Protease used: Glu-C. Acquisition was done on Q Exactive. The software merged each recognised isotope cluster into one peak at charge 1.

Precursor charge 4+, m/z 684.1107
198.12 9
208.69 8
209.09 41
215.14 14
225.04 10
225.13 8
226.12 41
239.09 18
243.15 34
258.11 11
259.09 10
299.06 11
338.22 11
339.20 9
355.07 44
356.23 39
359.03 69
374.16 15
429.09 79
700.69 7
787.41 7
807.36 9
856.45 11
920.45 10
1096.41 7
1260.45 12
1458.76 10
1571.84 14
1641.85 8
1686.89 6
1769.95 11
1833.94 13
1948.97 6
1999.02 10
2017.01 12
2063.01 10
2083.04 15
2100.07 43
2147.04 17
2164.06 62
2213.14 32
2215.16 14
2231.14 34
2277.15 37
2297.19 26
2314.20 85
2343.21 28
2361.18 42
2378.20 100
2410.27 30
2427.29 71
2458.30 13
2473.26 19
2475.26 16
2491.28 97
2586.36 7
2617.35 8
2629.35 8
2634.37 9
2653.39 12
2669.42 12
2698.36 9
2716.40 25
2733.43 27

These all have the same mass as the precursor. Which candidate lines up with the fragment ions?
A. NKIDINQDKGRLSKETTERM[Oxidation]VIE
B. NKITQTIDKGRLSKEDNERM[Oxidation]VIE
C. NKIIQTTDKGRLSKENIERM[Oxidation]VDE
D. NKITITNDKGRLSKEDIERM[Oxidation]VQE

D
The b and y ion matches total 6 for A, 7 for B, 5 for C and 13 for D.

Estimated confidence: almost certain, 99%
Identified fragments:
* 225.13 = b2-H2O
* 226.12 = b2-NH3
* 243.15 = b2
* 258.11 = y2-H2O
* 259.09 = y2-NH3
* 338.22 = b3-H2O
* 339.20 = b3-NH3
* 356.23 = b3
* 807.36 = y6
* 856.45 = y7-CH4SO
* 920.45 = y7
* 1641.85 = y14-CH4SO
* 1769.95 = y15-CH4SO
* 1833.94 = y15
* 1948.97 = y16
* 1999.02 = y17-CH4SO
* 2063.01 = y17
* 2100.07 = y18-CH4SO
* 2147.04 = y18-NH3
* 2164.06 = y18
* 2213.14 = y19-CH4SO
* 2277.15 = y19
* 2314.20 = y20-CH4SO
* 2361.18 = y20-NH3
* 2378.20 = y20
* 2427.29 = y21-CH4SO
* 2458.30 = b21
* 2473.26 = y21-H2O
* 2491.28 = y21
* 2586.36 = b22
* 2733.43 = precursor